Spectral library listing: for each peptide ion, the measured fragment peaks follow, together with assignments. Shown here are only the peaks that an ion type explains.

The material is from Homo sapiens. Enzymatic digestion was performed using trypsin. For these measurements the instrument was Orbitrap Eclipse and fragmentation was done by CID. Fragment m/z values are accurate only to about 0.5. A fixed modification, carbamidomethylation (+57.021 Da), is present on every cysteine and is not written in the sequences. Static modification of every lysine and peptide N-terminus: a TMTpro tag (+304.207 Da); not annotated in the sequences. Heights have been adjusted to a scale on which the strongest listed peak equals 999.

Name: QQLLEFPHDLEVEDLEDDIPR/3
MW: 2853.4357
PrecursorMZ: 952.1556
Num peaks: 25
674.44 272 b(3)
707.04 713 b(9)^2
763.69 398 b(10)^2
828.04 691 b(11)^2
848.10 351 y(14)^2
857.45 349 y(7)
877.63 720 b(12)^2
887.48 262 y(15)-H2O^2
896.63 917 y(15)^2
916.54 846 b(5)
917.58 307 b(5)+i
999.75 637 b(14)^2
1056.12 259 b(15)^2
1063.62 999 b(6)
1064.76 412 b(6)+i
1101.54 321 y(9)
1120.63 359 b(16)^2
1178.21 298 b(17)^2
1200.58 403 y(10)
1201.66 253 y(10)+i
1235.88 623 b(18)^2
1292.36 348 b(19)^2
1329.64 287 y(11)
1442.70 280 y(12)
1557.73 323 y(13)
P(correct): 0.99